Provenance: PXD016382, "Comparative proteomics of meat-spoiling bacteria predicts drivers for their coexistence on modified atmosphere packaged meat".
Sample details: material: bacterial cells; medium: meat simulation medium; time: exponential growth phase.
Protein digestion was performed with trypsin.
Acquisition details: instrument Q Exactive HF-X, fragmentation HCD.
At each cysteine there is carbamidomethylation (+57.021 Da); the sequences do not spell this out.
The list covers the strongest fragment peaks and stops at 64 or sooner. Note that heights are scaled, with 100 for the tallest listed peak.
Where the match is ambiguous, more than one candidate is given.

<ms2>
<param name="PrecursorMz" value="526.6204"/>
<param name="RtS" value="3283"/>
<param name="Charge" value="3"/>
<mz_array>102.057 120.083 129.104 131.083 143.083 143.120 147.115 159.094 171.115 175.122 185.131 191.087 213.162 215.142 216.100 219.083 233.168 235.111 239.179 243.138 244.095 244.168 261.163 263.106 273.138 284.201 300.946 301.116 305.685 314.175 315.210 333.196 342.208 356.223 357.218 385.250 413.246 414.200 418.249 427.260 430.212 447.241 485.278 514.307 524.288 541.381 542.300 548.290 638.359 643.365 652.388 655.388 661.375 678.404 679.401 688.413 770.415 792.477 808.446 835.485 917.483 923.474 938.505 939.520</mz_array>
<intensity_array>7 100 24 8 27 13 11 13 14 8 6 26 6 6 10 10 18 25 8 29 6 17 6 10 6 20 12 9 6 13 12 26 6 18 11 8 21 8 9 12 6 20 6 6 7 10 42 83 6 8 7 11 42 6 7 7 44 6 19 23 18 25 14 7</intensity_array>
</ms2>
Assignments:
mz,ion
147.115,y1
333.196,y2
447.241,y3
548.290,y4
661.375,y5
808.446,y6
923.474,y7
357.218,b3
485.278,b4
542.300,b5
655.388,b6
770.415,b7
917.483,b8
129.104,y1-H2O
430.212,y3-NH3
643.365,y5-H2O
524.288,b5-H2O
638.359,b6-NH3
514.307,a5
143.120,internal GI-CO
171.115,internal GI
215.142,internal LT
216.100,internal TN
233.168,internal FL-CO
235.111,internal DF-CO
244.095,internal DQ
261.163,internal FL
263.106,internal DF
301.116,internal DQG
120.083,F immonium
159.094,W immonium
Proposed peptide: KIDQGIDFLTNWK (confidence 90%)
Molecular formula: C73H112N18O21; Monoisotopic mass: 1576.8249 Da; Mass error: +9.1 ppm; Share of listed intensity explained: 62%; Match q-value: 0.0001; Observed mass: 1576.839 Da
Apparently also in the isolation window: SMFM[Oxidation]LLAPK, charge 2, m/z 527.28; its peaks: b2 219.083, y2 244.168, y3 315.210, y5 541.381, y6 688.413, y7 835.485